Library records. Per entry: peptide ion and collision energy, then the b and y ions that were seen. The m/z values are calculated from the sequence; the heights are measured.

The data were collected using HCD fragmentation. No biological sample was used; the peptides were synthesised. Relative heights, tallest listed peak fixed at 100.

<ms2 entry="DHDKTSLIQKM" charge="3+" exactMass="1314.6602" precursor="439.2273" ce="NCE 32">
<mz>150.06 253.09 278.15 368.12 406.21 519.30 632.38 797.38 910.46</mz>
<h>100 98 79 68 32 37 13 30 17</h>
<ann>"y1" "b2" "y2" "b3" "y3" "y4" "y5" "b7" "b8"</ann>
</ms2>

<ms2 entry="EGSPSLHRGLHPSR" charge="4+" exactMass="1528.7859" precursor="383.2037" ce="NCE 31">
<mz>175.12 180.11 248.63 262.15 320.51 358.21 359.20 387.22 411.74 419.57 480.27 496.26 536.81 580.33 628.85 666.37</mz>
<h>23 36 4 24 10 11 72 53 9 47 43 10 37 100 9 8</h>
<ann>"y1" "y3++" "y4++" "y2" "y8+++" "y9+++" "y3" "y10+++" "y7++" "y11+++" "y8++" "y4" "y9++" "y10++" "y11++" "y6"</ann>
</ms2>

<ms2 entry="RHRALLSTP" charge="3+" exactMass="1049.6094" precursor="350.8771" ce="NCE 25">
<mz>116.07 317.70 374.24 417.76 450.27 468.28</mz>
<h>100 8 19 36 8 66</h>
<ann>"y1" "b5++" "b6++" "b7++" "b3" "b8++"</ann>
</ms2>

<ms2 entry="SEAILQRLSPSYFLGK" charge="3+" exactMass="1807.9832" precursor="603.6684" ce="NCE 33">
<mz>147.11 204.13 217.08 288.12 317.22 401.20 406.22 464.29 627.35 642.35 648.36 704.90 714.38 761.44 796.96 811.43</mz>
<h>28 31 99 48 26 7 10 14 10 7 19 59 12 37 100 23</h>
<ann>"y1" "y2" "b2" "b3" "y3" "b4" "y7++" "y4" "y5" "b6" "y11++" "y12++" "y6" "y13++" "y14++" "y7"</ann>
</ms2>